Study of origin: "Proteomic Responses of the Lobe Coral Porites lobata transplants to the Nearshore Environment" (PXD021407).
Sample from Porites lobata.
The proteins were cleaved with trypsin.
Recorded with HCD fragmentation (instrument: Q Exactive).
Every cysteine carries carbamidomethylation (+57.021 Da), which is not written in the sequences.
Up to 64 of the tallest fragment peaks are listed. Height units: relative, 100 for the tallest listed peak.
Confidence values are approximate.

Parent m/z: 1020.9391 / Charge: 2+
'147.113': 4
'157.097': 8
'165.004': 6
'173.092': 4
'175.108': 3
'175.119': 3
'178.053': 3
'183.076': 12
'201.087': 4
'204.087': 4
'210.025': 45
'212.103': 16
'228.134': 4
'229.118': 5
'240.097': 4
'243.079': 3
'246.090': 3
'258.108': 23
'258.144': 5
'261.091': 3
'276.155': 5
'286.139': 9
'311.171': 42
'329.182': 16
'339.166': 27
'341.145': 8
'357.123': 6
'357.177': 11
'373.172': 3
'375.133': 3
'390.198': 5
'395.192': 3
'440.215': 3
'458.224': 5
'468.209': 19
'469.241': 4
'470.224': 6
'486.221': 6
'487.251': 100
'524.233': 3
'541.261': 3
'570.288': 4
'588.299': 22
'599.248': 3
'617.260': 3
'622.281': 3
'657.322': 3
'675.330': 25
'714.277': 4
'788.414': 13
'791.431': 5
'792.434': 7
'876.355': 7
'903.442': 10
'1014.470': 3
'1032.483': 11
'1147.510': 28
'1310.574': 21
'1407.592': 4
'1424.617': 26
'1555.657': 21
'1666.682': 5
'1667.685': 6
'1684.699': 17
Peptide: EAGVEMNYDEDLSTPNEK, probability 99%
PTMs: none | Chemical formula: C84H129N21O36S | Theoretical neutral mass: 2039.8630 Da | Bond coverage: 16 of 17 | Protein match: Aspartate--tRNA ligase, cytoplasmic (PLOB_00044549, A0ABN8PK44) | Location: 428-445 | Protein's organism: Porites lobata
Annotation: 147.113 is y1, 157.097 is internal-GV, 173.092 is a2, 183.076 is b2-H2O, 201.087 is b2, 212.103 is internal-PN, 228.134 is internal-AGV, 229.118 is internal-VE, 240.097 is b3-H2O, 243.079 is internal-EM-H2O, 246.090 is internal-MN, 258.108 is b3, 258.144 is y2-H2O, 261.091 is internal-EM, 276.155 is y2, 286.139 is internal-GVE, 329.182 is a4, 339.166 is b4-H2O, 341.145 is internal-PNE, 357.123 is internal-EMN-H2O, 357.177 is b4, 373.172 is y3-NH3, 375.133 is internal-EMN, 390.198 is y3, 458.224 is a5, 468.209 is b5-H2O, 469.241 is y4-H2O, 470.224 is y4-NH3, 486.221 is b5, 487.251 is y4, 570.288 is y5-H2O, 588.299 is y5, 599.248 is b6-H2O, 617.260 is b6, 657.322 is y6-H2O, 675.330 is y6, 714.277 is b7-NH3, 788.414 is y7, 876.355 is b8-H2O, 903.442 is y8, 1014.470 is y9-H2O, 1032.483 is y9, 1147.510 is y10, 1310.574 is y11, 1407.592 is y12-NH3, 1424.617 is y12, 1555.657 is y13, 1666.682 is y14-H2O, 1667.685 is y14-NH3, 1684.699 is y14